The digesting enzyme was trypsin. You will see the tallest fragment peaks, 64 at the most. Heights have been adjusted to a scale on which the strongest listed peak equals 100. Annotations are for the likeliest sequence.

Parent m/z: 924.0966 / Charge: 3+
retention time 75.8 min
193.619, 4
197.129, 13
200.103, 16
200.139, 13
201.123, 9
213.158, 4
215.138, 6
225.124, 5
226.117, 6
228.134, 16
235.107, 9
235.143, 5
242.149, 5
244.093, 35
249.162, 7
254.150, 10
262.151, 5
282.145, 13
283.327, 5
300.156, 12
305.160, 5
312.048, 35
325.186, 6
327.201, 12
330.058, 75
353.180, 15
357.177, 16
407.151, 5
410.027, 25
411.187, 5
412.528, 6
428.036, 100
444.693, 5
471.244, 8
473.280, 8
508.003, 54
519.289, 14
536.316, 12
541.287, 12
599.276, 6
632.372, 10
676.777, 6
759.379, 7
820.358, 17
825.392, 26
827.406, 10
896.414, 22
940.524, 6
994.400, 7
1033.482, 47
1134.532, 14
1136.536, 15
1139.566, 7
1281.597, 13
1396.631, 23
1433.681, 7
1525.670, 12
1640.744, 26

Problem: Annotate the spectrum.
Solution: {"y4": 536.316, "y6": 825.392, "y7": 896.414, "y8": 1033.482, "y9": 1134.532, "y10": 1281.597, "y11": 1396.631, "y12": 1525.670, "y13^2": 820.358, "y18^2": 1136.536, "b3": 300.156, "y2-NH3": 305.160, "y4-NH3": 519.289, "b3-H2O": 282.145, "b4-H2O": 353.180, "int GLA": 242.149, "int QLD": 357.177, "int DQY": 407.151}

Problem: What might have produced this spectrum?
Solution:
  EGLAQLDQYINEDFTHAC[Carbamidomethyl]ETIFR [99%]

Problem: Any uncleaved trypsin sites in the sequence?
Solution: No, none.

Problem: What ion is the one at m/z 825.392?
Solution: mz=825.392; ion=y6; description=the last 6 residues (CETIFR), charge 1+

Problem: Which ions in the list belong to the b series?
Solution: b3.